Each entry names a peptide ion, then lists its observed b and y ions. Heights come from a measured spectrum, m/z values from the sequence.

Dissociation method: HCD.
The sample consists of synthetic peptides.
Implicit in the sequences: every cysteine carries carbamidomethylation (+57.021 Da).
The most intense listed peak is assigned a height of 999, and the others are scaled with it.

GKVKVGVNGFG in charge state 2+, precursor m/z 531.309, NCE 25
- 186.124 ... 646 (b2)
- 223.108 ... 441 (y2)
- 280.129 ... 125 (y3)
- 285.192 ... 263 (b3)
- 391.748 ... 57 (b8 2+)
- 394.172 ... 159 (y4)
- 413.287 ... 200 (b4)
- 420.259 ... 403 (b9 2+)
- 493.793 ... 713 (b10 2+)
- 502.798 ... 62 (y10 2+)
- 512.355 ... 271 (b5)
- 550.262 ... 123 (y6)
- 569.377 ... 90 (b6)
- 649.330 ... 211 (y7)
- 668.445 ... 407 (b7)
- 777.425 ... 511 (y8)
- 782.488 ... 371 (b8)
- 839.510 ... 799 (b9)
- 876.494 ... 999 (y9)

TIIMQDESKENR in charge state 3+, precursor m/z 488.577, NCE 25
- 215.139 ... 138 (b2)
- 289.162 ... 14 (y2)
- 328.223 ... 8 (b3)
- 381.691 ... 8 (y6 2+)
- 439.204 ... 9 (y7 2+)
- 503.233 ... 101 (y8 2+)
- 568.754 ... 287 (y9 2+)
- 625.296 ... 999 (y10 2+)
- 633.331 ... 15 (y5)
- 681.838 ... 31 (y11 2+)
- 762.374 ... 26 (y6)
- 877.401 ... 57 (y7)
- 1005.460 ... 57 (y8)

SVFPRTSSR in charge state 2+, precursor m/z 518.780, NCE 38
- 175.119 ... 999 (y1)
- 187.108 ... 371 (b2)
- 262.151 ... 42 (y2)
- 334.176 ... 22 (b3)
- 349.183 ... 28 (y3)
- 352.196 ... 152 (y6 2+)
- 425.730 ... 121 (y7 2+)
- 431.229 ... 21 (b4)
- 450.231 ... 138 (y4)
- 475.264 ... 51 (y8 2+)
- 587.330 ... 748 (b5)
- 703.385 ... 55 (y6)
- 775.410 ... 26 (b7)
- 850.453 ... 47 (y7)
- 862.442 ... 137 (b8)

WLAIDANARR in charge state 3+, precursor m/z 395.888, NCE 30
- 175.119 ... 158 (y1)
- 258.654 ... 8 (y4 2+)
- 294.172 ... 603 (y5 2+)
- 351.686 ... 121 (y6 2+)
- 408.228 ... 234 (y7 2+)
- 443.746 ... 999 (y8 2+)
- 500.288 ... 697 (y9 2+)
- 516.300 ... 12 (y4)
- 587.337 ... 22 (y5)
- 702.364 ... 58 (y6)
- 815.448 ... 21 (y7)
- 886.485 ... 7 (y8)

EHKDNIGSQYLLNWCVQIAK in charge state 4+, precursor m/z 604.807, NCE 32
- 147.113 ... 248 (y1)
- 218.150 ... 387 (y2)
- 267.109 ... 174 (b2)
- 279.684 ... 9 (y5 2+)
- 331.234 ... 310 (y3)
- 359.699 ... 71 (y6 2+)
- 369.182 ... 40 (b6 2+)
- 395.204 ... 13 (b3)
- 397.693 ... 10 (b7 2+)
- 441.209 ... 66 (b8 2+)
- 452.739 ... 142 (y7 2+)
- 459.293 ... 332 (y4)
- 505.239 ... 506 (b9 2+)
- 509.761 ... 41 (y8 2+)
- 558.361 ... 670 (y5)
- 566.946 ... 15 (b14 3+)
- 586.770 ... 835 (b10 2+)
- 624.274 ... 80 (b5)
- 643.312 ... 436 (b11 2+)
- 699.854 ... 184 (b12 2+)
- 718.392 ... 999 (y6)
- 737.358 ... 128 (b6)
- 756.876 ... 172 (b13 2+)
- 757.372 ... 147 (b19 3+)
- 794.379 ... 68 (b7)
- 849.915 ... 41 (b14 2+)
- 881.411 ... 49 (b8)
- 904.471 ... 505 (y7)
- 1009.470 ... 112 (b9)
- 1018.514 ... 470 (y8)
- 1043.494 ... 18 (b17 2+)
- 1131.598 ... 145 (y9)
- 1172.533 ... 65 (b10)
- 1285.617 ... 38 (b11)

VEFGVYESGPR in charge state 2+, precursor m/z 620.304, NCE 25
- 175.119 ... 11 (y1)
- 229.118 ... 936 (b2)
- 272.172 ... 29 (y2)
- 329.193 ... 77 (y3)
- 354.669 ... 8 (y6 2+)
- 376.187 ... 111 (b3)
- 404.203 ... 28 (y7 2+)
- 416.225 ... 163 (y4)
- 432.714 ... 5 (y8 2+)
- 433.208 ... 188 (b4)
- 506.248 ... 573 (y9 2+)
- 532.277 ... 122 (b5)
- 545.268 ... 213 (y5)
- 570.770 ... 33 (y10 2+)
- 695.340 ... 20 (b6)
- 708.331 ... 955 (y6)
- 807.400 ... 173 (y7)
- 824.383 ... 13 (b7)
- 864.421 ... 591 (y8)
- 911.415 ... 7 (b8)
- 968.436 ... 3 (b9)
- 1011.489 ... 999 (y9)
- 1140.532 ... 71 (y10)

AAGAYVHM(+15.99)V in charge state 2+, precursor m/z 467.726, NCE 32
- 118.086 ... 6 (y1)
- 136.074 ... 230 (imm Y)
- 143.081 ... 644 (b2)
- 200.103 ... 570 (b3)
- 265.122 ... 220 (y2)
- 271.140 ... 86 (b4)
- 332.660 ... 119 (y5 2+)
- 368.178 ... 26 (y6 2+)
- 396.689 ... 7 (y7 2+)
- 402.181 ... 999 (y3)
- 432.208 ... 8 (y8 2+)
- 434.203 ... 8 (b5)
- 501.249 ... 399 (y4)
- 664.312 ... 406 (y5)
- 670.331 ... 7 (b7)
- 735.349 ... 121 (y6)
- 792.371 ... 549 (y7)
- 817.366 ... 5 (b8)
- 863.408 ... 83 (y8)